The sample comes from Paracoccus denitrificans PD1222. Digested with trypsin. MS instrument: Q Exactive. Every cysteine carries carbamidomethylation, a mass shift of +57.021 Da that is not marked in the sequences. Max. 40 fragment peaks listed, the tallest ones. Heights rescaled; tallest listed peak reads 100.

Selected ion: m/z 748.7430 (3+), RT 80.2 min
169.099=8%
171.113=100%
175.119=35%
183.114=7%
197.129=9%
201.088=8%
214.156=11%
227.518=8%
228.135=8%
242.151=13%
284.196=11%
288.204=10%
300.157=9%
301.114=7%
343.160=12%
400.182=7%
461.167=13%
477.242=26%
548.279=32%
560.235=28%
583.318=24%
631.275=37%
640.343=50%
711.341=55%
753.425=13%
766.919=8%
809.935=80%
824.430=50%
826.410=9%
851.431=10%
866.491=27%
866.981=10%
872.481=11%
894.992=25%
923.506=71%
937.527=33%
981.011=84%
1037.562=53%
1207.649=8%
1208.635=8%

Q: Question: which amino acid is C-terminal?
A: Arginine (R)

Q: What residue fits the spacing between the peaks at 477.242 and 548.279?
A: Gap 71.037: alanine (A), residue mass 71.037.

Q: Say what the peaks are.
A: 175.119 -> y1 +R, 477.242 -> y4 +TSN, 548.279 -> y5 +A, 711.341 -> y6 +Y, 824.430 -> y7 +L, 937.527 -> y8 +I, 809.935 -> y15^2, 866.491 -> y16^2 +I, 894.992 -> y17^2 +G, 923.506 -> y18^2 +G, 981.011 -> y19^2 +D, 1037.562 -> y20^2 +L, 171.113 -> b2 +AV, 284.196 -> b3 +L, 1208.635 -> b13, 169.099 -> int PA, 228.135 -> int GGI, 343.160 -> int LDGG

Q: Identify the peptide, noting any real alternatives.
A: AVLDGGISGRPANVILYATSNR, probability 99%